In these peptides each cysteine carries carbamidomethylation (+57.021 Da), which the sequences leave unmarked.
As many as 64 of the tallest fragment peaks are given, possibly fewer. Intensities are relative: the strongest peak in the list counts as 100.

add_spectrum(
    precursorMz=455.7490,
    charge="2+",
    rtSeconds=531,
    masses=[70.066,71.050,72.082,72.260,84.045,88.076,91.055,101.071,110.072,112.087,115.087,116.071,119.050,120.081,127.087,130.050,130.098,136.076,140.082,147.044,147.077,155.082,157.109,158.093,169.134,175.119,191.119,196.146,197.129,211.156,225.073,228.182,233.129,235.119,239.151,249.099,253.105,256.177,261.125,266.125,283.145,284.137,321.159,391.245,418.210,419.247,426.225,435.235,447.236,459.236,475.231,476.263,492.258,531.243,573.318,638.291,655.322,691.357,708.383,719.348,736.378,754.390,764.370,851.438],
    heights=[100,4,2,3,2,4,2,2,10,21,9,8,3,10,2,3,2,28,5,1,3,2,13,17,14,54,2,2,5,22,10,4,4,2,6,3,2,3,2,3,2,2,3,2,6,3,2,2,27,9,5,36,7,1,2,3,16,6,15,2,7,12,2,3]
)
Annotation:
ion	m/z
imm P	70.066
imm V	72.082
imm R-NH3	112.087
int GP-CO	127.087
imm Y	136.076
int GP	155.082
y(1)-H2O	157.109
y(1)-NH3	158.093
y(1)	175.119
a(2)	228.182
int PY-CO	233.129
b(2)-NH3	239.151
b(2)	256.177
int PY	261.125
y(2)-NH3	321.159
a(3)	391.245
y(3)-NH3	418.210
y(3)	435.235
precursor-NH3²⁺	447.236
b(4)-NH3	459.236
y(4)-NH3	475.231
b(4)	476.263
y(4)	492.258
b(5)	573.318
y(5)-NH3	638.291
y(5)	655.322
a(6)	708.383
b(6)-NH3	719.348
b(6)	736.378
y(6)	754.390
Possible sequences:
  RVYGPYR (0.99)
PTMs: none; Theoretical neutral mass: 909.4821 Da; Bond coverage: 6 of 6; Observed mass: 909.483 Da; Stretches of unproven order: none

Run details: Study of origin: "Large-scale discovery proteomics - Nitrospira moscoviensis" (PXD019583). Biological source: Nitrospira moscoviensis. Recorded for this sample: strain: M-1; genome: NZ_CP011801.1; material: cells; medium: NOB mineral salts medium with nitrite; setting: membrane bioreactor, steady state; extract: membrane protein fraction (DDM solubilised). The proteins underwent trypsin digestion. The instrument was Q Exactive.